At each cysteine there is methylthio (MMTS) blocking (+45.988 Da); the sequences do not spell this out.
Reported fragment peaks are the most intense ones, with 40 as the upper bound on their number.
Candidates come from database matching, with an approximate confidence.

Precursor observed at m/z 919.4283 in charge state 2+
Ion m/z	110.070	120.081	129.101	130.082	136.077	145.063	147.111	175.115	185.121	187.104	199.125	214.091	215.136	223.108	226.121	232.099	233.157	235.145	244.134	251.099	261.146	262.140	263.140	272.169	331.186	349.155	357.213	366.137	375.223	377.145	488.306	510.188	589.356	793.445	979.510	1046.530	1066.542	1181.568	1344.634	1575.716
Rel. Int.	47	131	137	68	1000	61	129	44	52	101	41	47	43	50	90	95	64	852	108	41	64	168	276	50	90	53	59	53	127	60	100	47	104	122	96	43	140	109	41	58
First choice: YVSGSYDSGEGFTLLDK
Posterior probability: 0.99
Other possibilities: none close
Mods: none
Formula: C82H120N18O30
Calculated mass: 1836.8418 Da
Precursor mass error: +0.1 ppm
Intensity explained: 73%
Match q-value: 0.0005
Protein match: Glucose-6-phosphate 1-dehydrogenase (Q2XTC4)
Species: Solanum tuberosum
Observed mass: 1836.842 Da
Stretches of unproven order: Y1-V2, S3-S5, G9-E10, G11-F12
Peak labels: {"y(1)": 147.111, "y(2)": 262.140, "y(3)": 375.223, "y(4)": 488.306, "y(5)": 589.356, "y(7)": 793.445, "y(9)": 979.510, "y(10)": 1066.542, "y(11)": 1181.568, "y(12)": 1344.634, "y(15)": 1575.716, "b(2)": 263.140, "y(1)-H2O": 129.101, "y(3)-H2O": 357.213, "a(2)": 235.145, "int(SG)": 145.063, "immonium F": 120.081, "immonium Y": 136.077}

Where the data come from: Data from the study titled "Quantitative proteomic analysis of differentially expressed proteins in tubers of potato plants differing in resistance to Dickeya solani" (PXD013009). Species sampled: Solanum tuberosum. Sample conditions: material: tuber tissue. Enzyme: trypsin. MS/MS acquired on Q Exactive.